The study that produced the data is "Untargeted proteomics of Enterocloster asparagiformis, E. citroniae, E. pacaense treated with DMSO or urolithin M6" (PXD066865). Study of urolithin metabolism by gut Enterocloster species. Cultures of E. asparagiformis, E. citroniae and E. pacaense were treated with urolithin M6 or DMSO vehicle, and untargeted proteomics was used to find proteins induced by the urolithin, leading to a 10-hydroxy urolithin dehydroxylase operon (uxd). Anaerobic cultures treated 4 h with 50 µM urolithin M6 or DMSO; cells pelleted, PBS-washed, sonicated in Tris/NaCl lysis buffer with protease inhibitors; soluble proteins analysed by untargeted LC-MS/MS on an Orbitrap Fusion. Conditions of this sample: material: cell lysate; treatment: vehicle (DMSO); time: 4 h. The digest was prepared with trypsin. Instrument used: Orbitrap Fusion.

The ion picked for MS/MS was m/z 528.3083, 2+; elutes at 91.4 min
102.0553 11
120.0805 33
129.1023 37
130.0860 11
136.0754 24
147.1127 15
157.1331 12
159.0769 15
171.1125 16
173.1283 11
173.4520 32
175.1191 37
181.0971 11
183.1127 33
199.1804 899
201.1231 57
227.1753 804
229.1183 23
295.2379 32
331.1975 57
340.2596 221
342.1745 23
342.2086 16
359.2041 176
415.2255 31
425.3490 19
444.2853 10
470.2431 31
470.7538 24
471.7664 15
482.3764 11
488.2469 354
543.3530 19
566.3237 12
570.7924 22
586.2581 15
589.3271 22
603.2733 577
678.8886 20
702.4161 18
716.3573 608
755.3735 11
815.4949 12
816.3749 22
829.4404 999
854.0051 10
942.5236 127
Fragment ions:
175.1191	y1 +R
359.2041	y3 +PS
488.2469	y4 +E
603.2733	y5 +D
716.3573	y6 +L
829.4404	y7 +L
415.2255	y7²⁺
942.5236	y8 +L
471.7664	y8²⁺
227.1753	b2 +IL
340.2596	b3 +L
342.1745	y3-NH3
199.1804	a2
201.1231	internal-LD-CO
229.1183	internal-LD
102.0553	immonium E
Potential peptides:
* ILLLDEPSR (99%)
Molecular formula: C47H82N12O15 | Calculated monoisotopic mass: 1054.6023 Da | Precursor mass error: -0.2 ppm | Share of listed intensity explained: 89% | Bond coverage: 7 of 8 | Protein match: Sugar ABC transporter ATP-binding protein (WMQ36_02015, A0ABV1D022) | Location: 431-439 | Protein's organism: Enterocloster hominis | Order taken from the database: P7-S8